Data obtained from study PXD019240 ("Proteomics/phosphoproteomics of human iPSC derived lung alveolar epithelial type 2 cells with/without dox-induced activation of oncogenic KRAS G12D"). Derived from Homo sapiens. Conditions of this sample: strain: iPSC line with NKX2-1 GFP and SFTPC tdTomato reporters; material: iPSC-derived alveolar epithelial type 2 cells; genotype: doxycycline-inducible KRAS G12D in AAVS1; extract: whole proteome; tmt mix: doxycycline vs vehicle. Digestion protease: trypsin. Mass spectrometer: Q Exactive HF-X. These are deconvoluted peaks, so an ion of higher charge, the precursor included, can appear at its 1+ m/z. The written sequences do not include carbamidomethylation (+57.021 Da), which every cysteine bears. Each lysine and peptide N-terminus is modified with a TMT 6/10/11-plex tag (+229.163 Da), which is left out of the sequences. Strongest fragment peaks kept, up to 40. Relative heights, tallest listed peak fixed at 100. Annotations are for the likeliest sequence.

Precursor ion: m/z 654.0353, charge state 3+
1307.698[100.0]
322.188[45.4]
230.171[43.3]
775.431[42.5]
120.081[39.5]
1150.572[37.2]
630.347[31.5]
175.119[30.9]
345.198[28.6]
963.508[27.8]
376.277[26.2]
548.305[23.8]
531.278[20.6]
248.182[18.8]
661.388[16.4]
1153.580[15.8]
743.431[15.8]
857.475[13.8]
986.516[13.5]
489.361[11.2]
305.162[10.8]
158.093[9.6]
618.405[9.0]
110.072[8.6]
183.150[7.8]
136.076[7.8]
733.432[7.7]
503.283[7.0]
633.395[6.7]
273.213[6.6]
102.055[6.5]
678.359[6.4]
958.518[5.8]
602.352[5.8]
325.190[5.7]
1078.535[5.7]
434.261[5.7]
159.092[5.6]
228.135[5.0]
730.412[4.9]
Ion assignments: 376.277: y1; 489.361: y2; 618.405: y3; 733.432: y4; 434.261: b2; 548.305: b3; 661.388: b4; 775.431: b5; 531.278: b3-NH3; 633.395: a4; 325.190: internal-LNP; 102.055: immonium E; 120.081: immonium F; 230.171: tag ion
Candidates:
1) GFNLNPLNQDELK | 0.99
PTMs: only the fixed ones
Formula: C82[13C]8H144N20[15N]2O26
Theoretical neutral mass: 1959.0831 Da
Precursor error: +0.5 ppm
Share of listed intensity explained: 36%
Species: Homo sapiens
Neutral mass: 1959.084 Da
Order not fixed by the main ion series: G1-F2, P6-Q9